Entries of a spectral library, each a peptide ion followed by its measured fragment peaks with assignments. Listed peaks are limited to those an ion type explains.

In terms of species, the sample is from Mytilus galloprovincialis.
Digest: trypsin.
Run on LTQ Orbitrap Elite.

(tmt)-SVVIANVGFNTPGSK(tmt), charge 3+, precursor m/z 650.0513
[120.0816] 46 [imm(F)]
[230.1716] 100 [cleaved tag]
[309.1968] 4 [y4++]
[317.2048] 9 [b1+]
[376.2781] 24 [y1+]
[416.2736] 18 [b2+]
[463.3093] 13 [y2+]
[487.3488] 9 [a3+]
[515.3427] 51 [b3+]
[520.3337] 15 [y3+]
[617.3859] 35 [y4+]
[628.4272] 43 [b4+]
[699.4658] 32 [b5+]
[813.5069] 30 [b6+]
P(correct): 99%